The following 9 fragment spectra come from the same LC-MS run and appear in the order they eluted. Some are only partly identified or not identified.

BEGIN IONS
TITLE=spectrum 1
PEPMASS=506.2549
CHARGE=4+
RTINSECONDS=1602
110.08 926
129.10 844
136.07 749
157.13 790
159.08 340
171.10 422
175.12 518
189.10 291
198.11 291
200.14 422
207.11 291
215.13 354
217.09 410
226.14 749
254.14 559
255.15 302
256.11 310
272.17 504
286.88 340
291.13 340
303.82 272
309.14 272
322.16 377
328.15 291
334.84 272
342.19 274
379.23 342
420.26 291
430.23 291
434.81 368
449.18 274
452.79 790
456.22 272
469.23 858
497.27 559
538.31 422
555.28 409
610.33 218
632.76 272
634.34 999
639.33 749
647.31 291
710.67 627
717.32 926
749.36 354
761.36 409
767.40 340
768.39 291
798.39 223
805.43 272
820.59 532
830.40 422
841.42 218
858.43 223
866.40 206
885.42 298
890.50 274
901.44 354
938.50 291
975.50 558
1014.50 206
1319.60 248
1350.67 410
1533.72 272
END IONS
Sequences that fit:
1. TDGTLAIGATSREDHPQPR (confidence 90%)
Calculated monoisotopic mass: 2020.9926 Da; Precursor error: -1.1 ppm; Backbone bonds with an ion: 6 of 18; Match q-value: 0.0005; Observed mass: 2020.990 Da; Stretches of unproven order: T1-I7, A9-E13, H15-Q17
Assignments: y1 (175.12), y2-17 (255.15), y2 (272.17), y5 (634.34), y11^2 (647.31), y6 (749.36), y12 (1350.67)

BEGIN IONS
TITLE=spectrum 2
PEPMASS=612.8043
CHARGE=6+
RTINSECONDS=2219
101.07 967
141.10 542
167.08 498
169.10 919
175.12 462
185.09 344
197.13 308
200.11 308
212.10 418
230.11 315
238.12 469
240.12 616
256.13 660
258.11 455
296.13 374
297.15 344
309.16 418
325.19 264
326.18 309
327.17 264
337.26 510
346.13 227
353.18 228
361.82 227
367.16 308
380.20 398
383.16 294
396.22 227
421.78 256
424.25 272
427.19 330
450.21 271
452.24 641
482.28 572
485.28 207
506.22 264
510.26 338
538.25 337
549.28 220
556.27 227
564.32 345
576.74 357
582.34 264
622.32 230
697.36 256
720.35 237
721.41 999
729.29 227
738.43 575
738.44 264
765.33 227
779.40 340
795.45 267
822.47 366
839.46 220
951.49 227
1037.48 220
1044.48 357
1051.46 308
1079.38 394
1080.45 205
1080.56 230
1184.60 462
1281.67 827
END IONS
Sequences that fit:
1. ATQPSAPVEQAQEAPAQTSTAPASAPSEETPAAPARR (confidence 60%)
Observed mass: 3670.782 Da
Assignments: imm(Q) (101.07), y1 (175.12), internal-ASA-18 (212.10), internal-ASA (230.11), internal-PSA (256.13), internal-TQP-18 (309.16), internal-TQP (327.17), internal-PSAP (353.18), y4-17 (482.28), b6-18 (538.25), y10^2 (549.28), b6 (556.27), internal-PAAPAR (564.32), y7-17 (721.41), y7 (738.44), y8-17 (822.47), y9-17 (951.49), y10-17 (1080.56), y11 (1184.60), y12 (1281.67)

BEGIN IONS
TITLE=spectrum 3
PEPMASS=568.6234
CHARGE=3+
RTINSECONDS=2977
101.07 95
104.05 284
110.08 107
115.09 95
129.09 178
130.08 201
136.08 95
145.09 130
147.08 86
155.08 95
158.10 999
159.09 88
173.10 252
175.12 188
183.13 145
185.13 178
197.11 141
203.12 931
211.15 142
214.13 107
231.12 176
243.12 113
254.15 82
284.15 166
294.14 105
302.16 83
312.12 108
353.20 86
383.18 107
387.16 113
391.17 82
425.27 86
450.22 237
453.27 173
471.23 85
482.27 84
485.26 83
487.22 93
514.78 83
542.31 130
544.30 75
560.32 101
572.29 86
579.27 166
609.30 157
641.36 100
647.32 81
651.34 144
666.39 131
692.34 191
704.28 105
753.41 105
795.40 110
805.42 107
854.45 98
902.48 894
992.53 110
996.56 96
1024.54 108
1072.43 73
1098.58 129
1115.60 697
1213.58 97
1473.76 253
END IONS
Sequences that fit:
1. MVTAADGRPIIEMGSR (confidence 90%)
Calculated monoisotopic mass: 1702.8495 Da; Precursor error: -0.6 ppm; Backbone bonds with an ion: 7 of 15; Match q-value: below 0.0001; Observed mass: 1702.848 Da; Stretches of unproven order: M1-V2, T3-A4, A5-D6, G7-R8, I11-S15
Assignments: imm(M) (104.05), y1 (175.12), a2 (203.12), b2 (231.12), b9^2 (450.22), y12^2 (651.34), y6 (692.34), y7 (805.42), y8 (902.48), y10-17 (1098.58), y10 (1115.60), y11-17 (1213.58), y14 (1473.76)

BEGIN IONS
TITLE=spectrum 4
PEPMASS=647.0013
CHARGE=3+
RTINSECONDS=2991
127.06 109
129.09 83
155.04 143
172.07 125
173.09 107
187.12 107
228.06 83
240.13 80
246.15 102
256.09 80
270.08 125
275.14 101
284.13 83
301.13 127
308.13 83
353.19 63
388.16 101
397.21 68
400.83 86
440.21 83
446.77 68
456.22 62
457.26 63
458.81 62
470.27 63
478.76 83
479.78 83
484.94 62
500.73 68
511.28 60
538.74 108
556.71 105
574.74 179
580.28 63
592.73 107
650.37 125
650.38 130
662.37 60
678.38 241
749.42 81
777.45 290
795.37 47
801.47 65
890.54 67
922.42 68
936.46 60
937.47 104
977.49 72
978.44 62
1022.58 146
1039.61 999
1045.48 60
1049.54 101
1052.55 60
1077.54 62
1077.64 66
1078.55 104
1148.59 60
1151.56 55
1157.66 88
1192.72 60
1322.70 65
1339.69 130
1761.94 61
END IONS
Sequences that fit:
1. NGDTIVGGADPRREGVVLGG (confidence 60%)
Observed mass: 1937.982 Da
Assignments: b2-17 (155.04), b2 (172.07), b3-17 (270.08), y10-17 (1022.58), y10 (1039.61), y14-17 (1322.70), y14 (1339.69)

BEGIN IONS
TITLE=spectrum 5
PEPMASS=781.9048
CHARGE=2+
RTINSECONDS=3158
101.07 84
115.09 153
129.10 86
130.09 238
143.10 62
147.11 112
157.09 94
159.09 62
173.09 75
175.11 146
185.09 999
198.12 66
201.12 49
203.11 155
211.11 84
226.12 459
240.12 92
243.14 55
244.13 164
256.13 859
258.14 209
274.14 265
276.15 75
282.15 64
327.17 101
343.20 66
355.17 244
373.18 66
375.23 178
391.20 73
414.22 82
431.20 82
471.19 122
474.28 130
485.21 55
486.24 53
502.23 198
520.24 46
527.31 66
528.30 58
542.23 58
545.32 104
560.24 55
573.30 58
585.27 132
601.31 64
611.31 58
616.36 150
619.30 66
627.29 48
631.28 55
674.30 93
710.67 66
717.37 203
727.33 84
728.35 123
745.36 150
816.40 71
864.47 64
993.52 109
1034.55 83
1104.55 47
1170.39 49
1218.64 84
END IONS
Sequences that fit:
1. TTAAPQEFTAAVVEK (confidence 99%)
Calculated monoisotopic mass: 1561.7988 Da; Precursor error: -2.4 ppm; Backbone bonds with an ion: 9 of 14; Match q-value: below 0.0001; Observed mass: 1561.795 Da; Stretches of unproven order: T1-A3, P5-Q6, F8-T9, A11-V12
Assignments: imm(Q) (101.07), y1-18 (129.10), y1 (147.11), internal-TA (173.09), a2 (175.11), b2-18 (185.09), internal-PQ (226.12), b3-18 (256.13), b3 (274.14), y2 (276.15), b4-18 (327.17), internal-TAAV (343.20), y3 (375.23), internal-FTAA (391.20), internal-PQEF (502.23), y5-18 (527.31), y5-17 (528.30), y5 (545.32), y11-17^2 (601.31), y6 (616.36), y8 (864.47), y9 (993.52), y10-17 (1104.55), y11 (1218.64)

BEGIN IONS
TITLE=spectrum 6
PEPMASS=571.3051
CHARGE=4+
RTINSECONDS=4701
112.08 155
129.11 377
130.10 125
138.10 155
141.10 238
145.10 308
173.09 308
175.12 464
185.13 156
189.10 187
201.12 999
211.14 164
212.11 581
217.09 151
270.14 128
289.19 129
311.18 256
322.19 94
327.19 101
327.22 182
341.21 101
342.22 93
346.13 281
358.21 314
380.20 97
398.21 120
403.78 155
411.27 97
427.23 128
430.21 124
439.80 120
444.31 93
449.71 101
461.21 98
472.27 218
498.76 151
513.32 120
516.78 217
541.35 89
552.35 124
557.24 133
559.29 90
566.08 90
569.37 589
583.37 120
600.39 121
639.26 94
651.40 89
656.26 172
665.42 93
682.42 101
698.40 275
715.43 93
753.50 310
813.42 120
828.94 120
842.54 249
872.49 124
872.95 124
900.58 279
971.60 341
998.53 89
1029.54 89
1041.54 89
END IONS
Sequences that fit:
1. DIPNVSEEVLKDLDDRGIVR (confidence 90%)
Calculated monoisotopic mass: 2281.1914 Da; Precursor error: -0.0 ppm; Backbone bonds with an ion: 5 of 19; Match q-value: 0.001; Observed mass: 2281.191 Da; Stretches of unproven order: D1-S6, E7-D12, L13-D14, R16-V19
Assignments: y1 (175.12), a2 (201.12), internal-RGI (327.22), y6^2 (358.21), internal-PNVS (398.21), y8^2 (472.27), y5-17 (583.37), y5 (600.39), y6-17 (698.40), y6 (715.43), y7-17 (813.42), y14^2 (828.94), y9-17 (1041.54)

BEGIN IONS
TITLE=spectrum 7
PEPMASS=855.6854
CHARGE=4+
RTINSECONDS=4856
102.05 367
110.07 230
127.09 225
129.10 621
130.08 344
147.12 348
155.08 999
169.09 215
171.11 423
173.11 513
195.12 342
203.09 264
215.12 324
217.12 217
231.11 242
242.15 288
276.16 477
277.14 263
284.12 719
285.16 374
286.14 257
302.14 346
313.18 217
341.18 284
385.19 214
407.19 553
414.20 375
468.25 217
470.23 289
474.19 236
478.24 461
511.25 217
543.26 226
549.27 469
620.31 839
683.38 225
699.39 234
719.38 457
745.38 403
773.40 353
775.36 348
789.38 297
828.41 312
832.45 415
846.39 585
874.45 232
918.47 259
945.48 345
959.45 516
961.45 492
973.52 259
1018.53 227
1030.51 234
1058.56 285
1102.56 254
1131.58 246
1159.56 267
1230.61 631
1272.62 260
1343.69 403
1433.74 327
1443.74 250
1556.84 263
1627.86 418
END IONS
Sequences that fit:
1. ATEVSDTKEIANVATVSSRDEVVGEIVAAAMEK (confidence 90%)
Calculated monoisotopic mass: 3418.7137 Da; Precursor error: -0.4 ppm; Backbone bonds with an ion: 11 of 32; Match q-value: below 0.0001; Observed mass: 3418.712 Da; Stretches of unproven order: A1-E3, V4-E9, I10-T15, V16-V23, G24-E25, E32-K33
Assignments: y1-18 (129.10), b2-18 (155.08), y2 (276.16), b3-18 (284.12), b3 (302.14), y3 (407.19), y4 (478.24), y5 (549.27), y6 (620.31), y7 (719.38), y8 (832.45), y18^2 (945.48), b9 (961.45), y10 (1018.53)

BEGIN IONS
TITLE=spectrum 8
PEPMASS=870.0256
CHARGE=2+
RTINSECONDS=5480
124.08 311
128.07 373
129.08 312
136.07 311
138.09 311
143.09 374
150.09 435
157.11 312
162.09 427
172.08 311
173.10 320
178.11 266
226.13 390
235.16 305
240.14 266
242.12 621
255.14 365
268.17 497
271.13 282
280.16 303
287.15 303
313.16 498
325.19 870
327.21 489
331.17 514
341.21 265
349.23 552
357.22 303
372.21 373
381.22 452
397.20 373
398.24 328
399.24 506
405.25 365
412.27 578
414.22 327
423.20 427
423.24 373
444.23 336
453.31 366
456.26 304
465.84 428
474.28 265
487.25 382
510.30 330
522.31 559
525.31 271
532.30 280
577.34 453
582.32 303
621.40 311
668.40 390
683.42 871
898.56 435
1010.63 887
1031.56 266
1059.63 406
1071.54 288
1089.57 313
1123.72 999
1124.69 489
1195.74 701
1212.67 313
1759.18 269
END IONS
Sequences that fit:
1. TSAATLAILTIPNILAR (confidence 60%)
Observed mass: 1738.037 Da
Assignments: y1-18 (157.11), y6 (683.42), y9 (1010.63), y10 (1123.72)

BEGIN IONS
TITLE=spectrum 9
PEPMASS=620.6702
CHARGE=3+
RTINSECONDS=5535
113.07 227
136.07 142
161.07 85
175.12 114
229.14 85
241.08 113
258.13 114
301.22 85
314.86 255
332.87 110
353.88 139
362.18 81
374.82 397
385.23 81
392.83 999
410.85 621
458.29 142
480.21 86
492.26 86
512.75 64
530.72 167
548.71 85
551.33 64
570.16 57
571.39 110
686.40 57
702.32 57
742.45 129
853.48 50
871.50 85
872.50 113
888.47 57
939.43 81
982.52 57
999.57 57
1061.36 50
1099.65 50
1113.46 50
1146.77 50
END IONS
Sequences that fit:
1. GMAFLDLIQEGNLGLIR (confidence 90%)
Calculated monoisotopic mass: 1858.9975 Da; Precursor error: -4.7 ppm; Backbone bonds with an ion: 5 of 16; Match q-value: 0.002; Observed mass: 1858.989 Da; Stretches of unproven order: G1-I8, G11-N12, L13-I16
Assignments: a2 (161.07), y1 (175.12), y5 (571.39), y7 (742.45), y8-18 (853.48), y8 (871.50), y9-17 (982.52), y9 (999.57)

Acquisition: The sample analysed here came from Corynebacterium glutamicum ATCC 13032. The study examines how the soil bacterium Corynebacterium glutamicum adjusts its proteome to iron limitation during growth in glucose minimal medium. Wild-type cells were grown with regular (36 µM) or low (1 µM) iron in biological triplicates, with technical replicates, and harvested in late exponential phase. They were analysed by shotgun nanoLC-MS/MS and SWATH-MS quantification. Conditions of this sample: strain: ATCC 13032; genotype: wild type; material: cells; medium: glucose minimal medium; time: late exponential phase; treatment: regular iron; dose: 36 µM iron. The proteins underwent trypsin digestion. Acquisition instrument: TripleTOF 6600.